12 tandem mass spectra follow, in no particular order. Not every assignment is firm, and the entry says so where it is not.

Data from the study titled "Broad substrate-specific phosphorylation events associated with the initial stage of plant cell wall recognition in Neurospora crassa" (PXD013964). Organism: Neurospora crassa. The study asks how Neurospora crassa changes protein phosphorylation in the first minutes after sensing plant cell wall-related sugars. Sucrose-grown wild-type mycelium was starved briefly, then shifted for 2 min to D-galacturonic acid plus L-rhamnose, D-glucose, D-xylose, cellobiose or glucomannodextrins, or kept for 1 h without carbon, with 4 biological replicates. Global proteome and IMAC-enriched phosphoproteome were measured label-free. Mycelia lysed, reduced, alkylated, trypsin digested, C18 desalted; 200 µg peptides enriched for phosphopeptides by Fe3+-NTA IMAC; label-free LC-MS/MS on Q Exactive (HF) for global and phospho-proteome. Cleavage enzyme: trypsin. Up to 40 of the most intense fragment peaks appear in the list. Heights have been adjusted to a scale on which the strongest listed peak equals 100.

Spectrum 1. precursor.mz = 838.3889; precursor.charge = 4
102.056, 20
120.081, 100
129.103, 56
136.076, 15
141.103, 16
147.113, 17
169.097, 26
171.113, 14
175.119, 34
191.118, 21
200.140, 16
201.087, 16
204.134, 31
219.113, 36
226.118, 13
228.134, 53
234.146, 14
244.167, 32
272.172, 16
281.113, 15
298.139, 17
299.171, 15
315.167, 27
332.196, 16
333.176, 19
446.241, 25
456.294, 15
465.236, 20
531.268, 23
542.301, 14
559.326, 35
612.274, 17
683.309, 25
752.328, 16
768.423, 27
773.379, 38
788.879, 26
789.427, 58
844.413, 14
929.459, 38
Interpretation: DKS[Phospho]EGSSKPASLSSSFSNIEAETPAETPAESK via the M+2 peak (doubtful, 10%) / DKSEGS[Phospho]SKPASLSSSFSNIEAETPAETPAESK via the M+2 peak (doubtful, 10%) / DKSEGSS[Phospho]KPASLSSSFSNIEAETPAETPAESK via the M+2 peak (doubtful, 5%) / DKSEGSSKPAS[Phospho]LSSSFSNIEAETPAETPAESK via the M+2 peak (doubtful, 5%)
These differ only in where the modification sits.
Ions assigned, assuming the first: F immonium at 120.081, y1-H2O at 129.103, y9 at 929.459, int SNI at 315.167, y5 at 531.268, E immonium at 102.056, y9²⁺ at 465.236, y1 at 147.113, int PAE at 298.139, y2 at 234.146, b2-H2O at 226.118

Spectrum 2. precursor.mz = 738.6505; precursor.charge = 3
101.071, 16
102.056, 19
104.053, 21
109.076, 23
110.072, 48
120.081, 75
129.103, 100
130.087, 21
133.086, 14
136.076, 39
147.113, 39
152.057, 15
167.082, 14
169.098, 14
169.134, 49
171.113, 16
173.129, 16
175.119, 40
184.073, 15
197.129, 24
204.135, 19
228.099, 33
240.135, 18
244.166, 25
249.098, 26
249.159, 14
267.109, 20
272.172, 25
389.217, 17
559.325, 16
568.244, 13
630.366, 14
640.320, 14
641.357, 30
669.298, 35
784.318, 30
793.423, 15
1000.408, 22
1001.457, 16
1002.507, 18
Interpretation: EHDES[Phospho]EEEKVQYAGLGGAGK via the M+1 peak (tentative, 60%) / EHDESEEEKVQY[Phospho]AGLGGAGK via the M+1 peak (doubtful, 30%)
These differ only in where the modification sits.
Protein's organism: Neurospora crassa
Ions assigned, assuming the first: y1-H2O at 129.103, H immonium at 110.072, y1 at 147.113, Y immonium at 136.076, b2-H2O at 249.098, y1-NH3 at 130.087, b2 at 267.109, a1 at 102.056, y2 at 204.135, y5 at 389.217, y7 at 559.325, Q immonium at 101.071, y9 at 793.423, y8 at 630.366

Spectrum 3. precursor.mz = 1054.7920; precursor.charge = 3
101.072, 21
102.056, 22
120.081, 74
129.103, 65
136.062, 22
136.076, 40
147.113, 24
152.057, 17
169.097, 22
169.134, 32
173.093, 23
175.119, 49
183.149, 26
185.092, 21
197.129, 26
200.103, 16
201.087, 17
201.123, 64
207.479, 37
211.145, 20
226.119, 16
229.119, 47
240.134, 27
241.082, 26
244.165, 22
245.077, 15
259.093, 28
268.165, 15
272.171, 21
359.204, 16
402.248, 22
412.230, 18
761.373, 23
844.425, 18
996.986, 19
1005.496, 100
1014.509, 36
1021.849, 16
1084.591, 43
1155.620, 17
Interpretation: GKSM[Oxidation]DGS[Phospho]APVAEEEEEYTAPILAEDEVAK via the M+1 peak (doubtful, 35%) / GKS[Phospho]M[Oxidation]DGSAPVAEEEEEYTAPILAEDEVAK via the M+1 peak (doubtful, 15%) / GKSM[Oxidation]DGSAPVAEEEEEY[Phospho]TAPILAEDEVAK via the M+1 peak (doubtful, 10%)
These differ only in where the modification sits.
Ions assigned, assuming the first: y1-H2O at 129.103, y2-NH3 at 201.123, y10 at 1084.591, Y immonium at 136.076, y1 at 147.113, y7 at 761.373, E immonium at 102.056, b2-NH3 at 169.097, y11 at 1155.620

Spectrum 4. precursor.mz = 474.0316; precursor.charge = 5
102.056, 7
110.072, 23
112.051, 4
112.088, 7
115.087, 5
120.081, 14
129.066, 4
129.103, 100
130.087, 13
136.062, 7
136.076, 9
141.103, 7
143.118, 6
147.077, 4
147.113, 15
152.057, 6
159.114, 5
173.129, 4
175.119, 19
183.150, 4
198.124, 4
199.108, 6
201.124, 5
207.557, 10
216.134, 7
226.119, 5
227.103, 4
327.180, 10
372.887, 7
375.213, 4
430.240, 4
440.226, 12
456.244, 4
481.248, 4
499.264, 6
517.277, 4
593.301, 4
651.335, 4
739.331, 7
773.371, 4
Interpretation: RSSVSKPARDPS[Phospho]DKPEESPSK via the M+2 peak (doubtful, 30%) / RSSVSKPARDPSDKPEES[Phospho]PSK via the M+2 peak (doubtful, 15%) / RSSVS[Phospho]KPARDPSDKPEESPSK via the M+2 peak (doubtful, 10%)
These differ only in where the modification sits.
Ions assigned, assuming the first: y1-H2O at 129.103, y1 at 147.113, y1-NH3 at 130.087, y2-H2O at 216.134, E immonium at 102.056, R-NH3 immonium at 112.088, b5-H2O at 499.264, b5 at 517.277, y7 at 773.371, b4 at 430.240

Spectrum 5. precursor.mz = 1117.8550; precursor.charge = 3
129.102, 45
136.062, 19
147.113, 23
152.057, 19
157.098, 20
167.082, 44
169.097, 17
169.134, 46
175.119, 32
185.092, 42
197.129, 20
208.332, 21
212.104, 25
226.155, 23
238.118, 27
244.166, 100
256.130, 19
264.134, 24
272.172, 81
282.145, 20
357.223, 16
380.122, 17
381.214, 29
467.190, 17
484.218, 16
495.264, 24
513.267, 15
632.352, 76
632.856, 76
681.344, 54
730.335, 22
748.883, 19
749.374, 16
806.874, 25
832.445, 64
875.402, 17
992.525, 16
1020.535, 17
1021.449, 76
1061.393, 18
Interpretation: LSSAAGEMQPNGSGAPSPVPSAS[Phospho]GLSTPTSTTTPK via the M+1 peak (doubtful, 30%) / LSSAAGEMQPNGSGAPSPVPS[Phospho]ASGLSTPTSTTTPK via the M+1 peak (doubtful, 15%) / LSSAAGEMQPNGSGAPS[Phospho]PVPSASGLSTPTSTTTPK via the M+1 peak (doubtful, 5%)
These differ only in where the modification sits.
Ions assigned, assuming the first: y2 at 244.166, y8 at 832.445, y1-H2O at 129.102, y16²⁺ at 806.874, y1 at 147.113, y2-H2O at 226.155, b9 at 875.402, y10 at 1020.535

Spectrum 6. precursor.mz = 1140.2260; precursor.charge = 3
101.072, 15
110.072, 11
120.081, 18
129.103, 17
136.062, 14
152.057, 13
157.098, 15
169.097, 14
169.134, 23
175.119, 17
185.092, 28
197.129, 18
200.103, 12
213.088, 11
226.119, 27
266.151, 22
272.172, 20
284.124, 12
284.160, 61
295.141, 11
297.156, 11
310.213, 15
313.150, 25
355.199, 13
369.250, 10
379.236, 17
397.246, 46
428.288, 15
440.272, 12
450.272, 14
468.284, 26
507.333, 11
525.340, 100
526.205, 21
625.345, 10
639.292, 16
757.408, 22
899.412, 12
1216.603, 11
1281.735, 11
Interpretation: SPVLAPQSWGGSAQPDPSQFPPTHGAIT[Phospho]PPIAK via the M+2 peak (tentative, 45%) / SPVLAPQSWGGSAQPDPSQFPPT[Phospho]HGAITPPIAK via the M+2 peak (doubtful, 10%)
These differ only in where the modification sits.
Ions assigned, assuming the first: y5 at 525.340, b3 at 284.160, b4 at 397.246, b2 at 185.092, int PQ at 226.119, b5 at 468.284, int PQS at 313.150, int PV-CO at 169.134, b3-H2O at 266.151, F immonium at 120.081, int PV at 197.129, y1-H2O at 129.103, b4-H2O at 379.236, Q immonium at 101.072, y4 at 428.288, a2 at 157.098, int PVL at 310.213, b5-H2O at 450.272, int AP at 169.097, int AQ at 200.103, y13-H3PO4 at 1281.735, H immonium at 110.072, int PQS-H2O at 295.141, int APQ at 297.156, int PD at 213.088, a4 at 369.250

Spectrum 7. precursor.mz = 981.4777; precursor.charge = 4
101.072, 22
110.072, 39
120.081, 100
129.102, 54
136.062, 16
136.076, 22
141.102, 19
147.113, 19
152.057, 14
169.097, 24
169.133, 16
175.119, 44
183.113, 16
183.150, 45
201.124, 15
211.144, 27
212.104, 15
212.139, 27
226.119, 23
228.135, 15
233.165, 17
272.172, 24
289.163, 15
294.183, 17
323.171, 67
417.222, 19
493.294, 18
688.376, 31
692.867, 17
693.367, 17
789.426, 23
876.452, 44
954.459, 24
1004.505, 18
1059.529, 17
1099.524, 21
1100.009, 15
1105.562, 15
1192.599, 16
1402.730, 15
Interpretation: GRPIS[Phospho]PASTNPFDMLDHAPLPPQPLSTQSTGTLQNR via the M+1 peak (tentative, 45%) / GRPIS[Phospho]PASTN[Deamidated]PFDMLDHAPLPPQPLSTQSTGTLQNR (doubtful, 25%)
Deamidation and a 13C precursor both add about 1 Da.
Ions assigned, assuming the first: F immonium at 120.081, int PPQ at 323.171, int PI-CO at 183.150, y8 at 876.452, y1 at 175.119, H immonium at 110.072, y6 at 688.376, int PI at 211.144, int PA at 169.097, int PQ at 226.119, y7 at 789.426, Q immonium at 101.072, b20²⁺ at 1099.524, int PA-CO at 141.102, y3 at 417.222, y9 at 1004.505, b5-H3PO4 at 493.294, y13-NH3²⁺ at 693.367, y13-H2O²⁺ at 692.867, y11 at 1192.599, int LS-H2O at 183.113, y13 at 1402.730, y10 at 1105.562, y2 at 289.163, int NP at 212.104, int LS at 201.124

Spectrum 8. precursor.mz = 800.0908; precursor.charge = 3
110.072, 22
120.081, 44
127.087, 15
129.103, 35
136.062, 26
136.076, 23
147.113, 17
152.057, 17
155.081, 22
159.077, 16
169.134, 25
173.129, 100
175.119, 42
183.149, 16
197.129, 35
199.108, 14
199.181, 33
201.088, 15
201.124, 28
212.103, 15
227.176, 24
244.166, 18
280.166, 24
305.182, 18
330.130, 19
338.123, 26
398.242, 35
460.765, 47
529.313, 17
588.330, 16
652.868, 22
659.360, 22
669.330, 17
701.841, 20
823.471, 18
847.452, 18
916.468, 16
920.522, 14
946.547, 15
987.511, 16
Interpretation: VPLPTPNGAVPVT[Phospho]PGPPVQTPGPK via the M+1 peak (fairly confident, 85%)
PTMs: phosphorylation on T13
Elemental formula: C107H174N27O33P
Backbone bonds with an ion: 7 of 23
Protein's organism: Neurospora crassa
Residues whose order the peaks leave open: V1-P2, L3-V10, P11-G15, P17-T20, P21-G22
Ions assigned: y9²⁺ at 460.765, y4 at 398.242, b2 at 197.129, y1-H2O at 129.103, a2 at 169.134, y2 at 244.166, y8 at 823.471, y1 at 147.113, y13-NH3²⁺ at 669.330, b10 at 946.547, y9 at 920.522

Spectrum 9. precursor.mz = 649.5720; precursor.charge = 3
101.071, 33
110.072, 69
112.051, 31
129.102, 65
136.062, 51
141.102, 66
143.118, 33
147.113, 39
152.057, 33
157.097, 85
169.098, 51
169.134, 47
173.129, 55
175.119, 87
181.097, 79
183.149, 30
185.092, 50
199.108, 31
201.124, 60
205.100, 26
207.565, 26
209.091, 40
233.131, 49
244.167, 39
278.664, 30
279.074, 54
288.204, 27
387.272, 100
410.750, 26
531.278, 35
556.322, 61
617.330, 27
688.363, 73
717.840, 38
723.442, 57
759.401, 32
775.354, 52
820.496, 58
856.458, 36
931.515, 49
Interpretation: TMTS[Phospho]S[Phospho]T[Phospho]AGNPAADDLRV (doubtful, 15%) / T[Phospho]MTS[Phospho]S[Phospho]TAGNPAADDLRV (doubtful, 10%) / T[Phospho]MTS[Phospho]ST[Phospho]AGNPAADDLRV (doubtful, 10%) / T[Phospho]MTSS[Phospho]T[Phospho]AGNPAADDLRV (doubtful, 10%)
These differ only in where the modification sits.
Ions assigned, assuming the first: y3 at 387.272, y6 at 688.363, y8 at 856.458, y7 at 759.401, y5 at 617.330, a2 at 205.100

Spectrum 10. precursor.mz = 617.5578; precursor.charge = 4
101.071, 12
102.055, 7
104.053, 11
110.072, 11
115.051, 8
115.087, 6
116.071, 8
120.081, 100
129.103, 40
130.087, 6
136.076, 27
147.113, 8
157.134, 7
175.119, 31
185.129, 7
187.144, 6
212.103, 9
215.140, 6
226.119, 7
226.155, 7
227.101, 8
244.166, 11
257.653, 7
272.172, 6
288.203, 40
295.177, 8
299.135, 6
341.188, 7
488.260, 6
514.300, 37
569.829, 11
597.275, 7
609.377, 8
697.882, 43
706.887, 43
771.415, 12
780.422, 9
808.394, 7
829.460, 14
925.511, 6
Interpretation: GGPSKPNS[Phospho]TFPSRFPSVQPELR via the M+2 peak (tentative, 45%) / GGPSKPNST[Phospho]FPSRFPSVQPELR via the M+2 peak (doubtful, 15%) / GGPSKPNSTFPS[Phospho]RFPSVQPELR via the M+2 peak (doubtful, 15%) / GGPS[Phospho]KPNSTFPSRFPSVQPELR via the M+2 peak (doubtful, 5%)
These differ only in where the modification sits.
Protein's organism: Neurospora crassa
Ions assigned, assuming the first: F immonium at 120.081, y12-H2O²⁺ at 697.882, y12²⁺ at 706.887, y2 at 288.203, y4 at 514.300, y1 at 175.119, Q immonium at 101.071, y13-H2O²⁺ at 771.415, b3 at 212.103, y13²⁺ at 780.422, b2 at 115.051, int PE at 227.101, int KP at 226.155, int QP at 226.119, y4²⁺ at 257.653, b9-H3PO4 at 808.394, E immonium at 102.055, b4 at 299.135, y8 at 925.511, int FPSR at 488.260

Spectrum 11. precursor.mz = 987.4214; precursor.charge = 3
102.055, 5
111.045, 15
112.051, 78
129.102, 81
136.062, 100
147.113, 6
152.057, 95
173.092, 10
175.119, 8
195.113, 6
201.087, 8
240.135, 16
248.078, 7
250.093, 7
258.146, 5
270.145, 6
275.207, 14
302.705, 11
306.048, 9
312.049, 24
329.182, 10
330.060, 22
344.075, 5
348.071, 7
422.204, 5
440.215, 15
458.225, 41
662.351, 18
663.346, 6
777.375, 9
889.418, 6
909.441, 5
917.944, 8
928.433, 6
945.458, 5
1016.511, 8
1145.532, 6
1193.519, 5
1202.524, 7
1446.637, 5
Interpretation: AEKEPATASSGEEQADDEAS[Phospho]VDGSQDKK via the M+1 peak (fairly confident, 90%)
PTMs: phosphorylation on S20
Elemental formula: C114H184N33O57P
Backbone bonds with an ion: 7 of 27
Protein's organism: Neurospora crassa
Residues whose order the peaks leave open: A1-E2, P5-V21, G23-D26
Ions assigned: y1-H2O at 129.102, b4 at 458.225, y6 at 662.351, b4-H2O at 440.215, y2 at 275.207, a2 at 173.092, b3 at 329.182, y7 at 777.375, y10-H3PO4 at 1016.511, b2 at 201.087, y24-H3PO4²⁺ at 1202.524, y1 at 147.113, int PAT at 270.145, E immonium at 102.055, y9-H3PO4 at 945.458, y14-H3PO4 at 1446.637

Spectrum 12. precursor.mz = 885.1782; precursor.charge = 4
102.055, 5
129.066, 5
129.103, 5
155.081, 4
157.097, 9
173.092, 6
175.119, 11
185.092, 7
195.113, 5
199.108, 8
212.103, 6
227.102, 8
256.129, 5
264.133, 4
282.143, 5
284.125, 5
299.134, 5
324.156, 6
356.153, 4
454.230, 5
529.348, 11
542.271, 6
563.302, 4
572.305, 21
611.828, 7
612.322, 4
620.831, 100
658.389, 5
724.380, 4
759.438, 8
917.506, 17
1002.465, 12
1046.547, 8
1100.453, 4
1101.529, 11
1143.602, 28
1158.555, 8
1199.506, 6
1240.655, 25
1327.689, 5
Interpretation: GAEAGRIS[Phospho]YDVGPNSPTTATALSPPEGTTEAAIVR via the M+1 peak (fairly confident, 85%)
PTMs: phosphorylation on S8
Elemental formula: C147H239N42O57P
Backbone bonds with an ion: 12 of 34
Protein's organism: Neurospora crassa
Residues whose order the peaks leave open: G1-A2, E3-R6, I7-V11, G12-L22, G27-T28, A31-V34
Ions assigned: y12²⁺ at 620.831, y11 at 1143.602, y12 at 1240.655, y11²⁺ at 572.305, y9 at 917.506, b10-H3PO4 at 1002.465, y5 at 529.348, y1 at 175.119, b11-H3PO4 at 1101.529, int VG at 157.097, y7 at 759.438, int PT at 199.108, b12-H3PO4 at 1158.555, y10 at 1046.547, int PE at 227.102, y12-H2O²⁺ at 611.828, int SP at 185.092, b11 at 1199.506, b6 at 542.271, int TA at 173.092, int PN at 212.103, int PPE at 324.156, y13 at 1327.689, int PP at 195.113, int PEG at 284.125, E immonium at 102.055, int PNS at 299.134, int SPP at 282.143, b2 at 129.066, int VG-CO at 129.103, y6 at 658.389, y11-H2O²⁺ at 563.302, y12-NH3²⁺ at 612.322, int GP at 155.081, b8-H3PO4 at 724.380, int SPP-H2O at 264.133